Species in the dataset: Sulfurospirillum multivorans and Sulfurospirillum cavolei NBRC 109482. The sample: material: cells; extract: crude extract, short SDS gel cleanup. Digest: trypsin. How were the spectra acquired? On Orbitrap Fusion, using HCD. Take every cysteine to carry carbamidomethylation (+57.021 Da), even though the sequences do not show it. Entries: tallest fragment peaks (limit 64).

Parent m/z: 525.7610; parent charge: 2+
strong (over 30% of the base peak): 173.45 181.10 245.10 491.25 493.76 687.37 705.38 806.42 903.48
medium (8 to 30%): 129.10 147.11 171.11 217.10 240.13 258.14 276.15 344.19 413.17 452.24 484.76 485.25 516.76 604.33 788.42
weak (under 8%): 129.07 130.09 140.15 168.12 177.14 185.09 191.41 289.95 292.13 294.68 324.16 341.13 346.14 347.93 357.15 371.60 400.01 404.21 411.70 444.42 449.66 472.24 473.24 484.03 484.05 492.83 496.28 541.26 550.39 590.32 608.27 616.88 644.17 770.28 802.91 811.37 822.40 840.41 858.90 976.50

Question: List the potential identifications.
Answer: {"M(+15.99)PTTISQEK": 0.99}

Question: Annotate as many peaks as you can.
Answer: 129.10 [y1-H2O], 130.09 [y1-NH3], 147.11 [y1], 181.10 [b2-CH4SO], 217.10 [a2], 245.10 [b2], 258.14 [y2-H2O], 276.15 [y2], 344.19 [y6-H2O²⁺], 346.14 [b3], 404.21 [y3], 452.24 [y8²⁺], 473.24 [y4-H2O], 491.25 [y4], 493.76 [precursor-CH4SO²⁺], 496.28 [b5-CH4SO], 516.76 [precursor-H2O²⁺], 604.33 [y5], 687.37 [y6-H2O], 705.38 [y6], 788.42 [y7-H2O], 806.42 [y7], 840.41 [b8-CH4SO], 903.48 [y8]

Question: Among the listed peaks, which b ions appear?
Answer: b2 and b3.

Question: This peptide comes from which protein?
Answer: Bifunctional protein FolD (folD, A0AA86E200, Sulfurospirillum multivorans), residues 67 to 75.

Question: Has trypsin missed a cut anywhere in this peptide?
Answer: There are none.